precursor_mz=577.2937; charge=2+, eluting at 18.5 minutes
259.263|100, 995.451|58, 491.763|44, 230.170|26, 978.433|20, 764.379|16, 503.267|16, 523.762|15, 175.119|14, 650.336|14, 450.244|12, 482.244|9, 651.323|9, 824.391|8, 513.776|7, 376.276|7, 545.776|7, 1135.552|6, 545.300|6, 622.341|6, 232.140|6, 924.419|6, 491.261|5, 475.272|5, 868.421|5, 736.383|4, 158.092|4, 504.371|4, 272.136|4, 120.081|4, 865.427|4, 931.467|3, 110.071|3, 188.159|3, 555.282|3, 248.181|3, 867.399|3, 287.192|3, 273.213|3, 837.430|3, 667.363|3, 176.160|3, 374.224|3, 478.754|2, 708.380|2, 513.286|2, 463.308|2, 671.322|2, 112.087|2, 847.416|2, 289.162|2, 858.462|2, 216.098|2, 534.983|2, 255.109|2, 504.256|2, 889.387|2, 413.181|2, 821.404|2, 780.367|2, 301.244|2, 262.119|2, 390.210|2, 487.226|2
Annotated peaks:
  175.12 y_1 +R
  289.16 y_2 +N
  390.21 y_3 +T
  504.26 y_4 +N
  651.32 y_5 +F
  780.37 y_6 +E
  867.40 y_7 +S
  287.19 b_1 +(+229.16)-G
  374.22 b_2 +S
  503.27 b_3 +E
  650.34 b_4 +F
  764.38 b_5 +N
  865.43 b_6 +T
  158.09 y_1-NH3
  272.14 y_2-NH3
  487.23 y_4-NH3
  847.42 b_6-H2O
  475.27 a_3
  622.34 a_4
  736.38 a_5
  837.43 a_6
  112.09 R-NH3 immonium
  120.08 F immonium
  230.17 tag ion
Candidate: (+229.16)-GSEFNTNR (0.99)
Formula: C45[13C]4H77N14[15N]O17 | Cleavages seen: 7 of 7 | Source protein: Immunity protein YxxD (yxxD, P40737) | Precursor neutral mass: 1152.573 Da | Order taken from the database: none

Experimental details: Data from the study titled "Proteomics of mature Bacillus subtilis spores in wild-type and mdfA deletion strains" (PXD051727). The sample comes from Bacillus subtilis PY79. Experimental condition: strain: PY79; material: mature spores; extract: high pH reversed-phase peptide fraction; fraction: 2. The digest was prepared with trypsin. Data were collected on Orbitrap Fusion.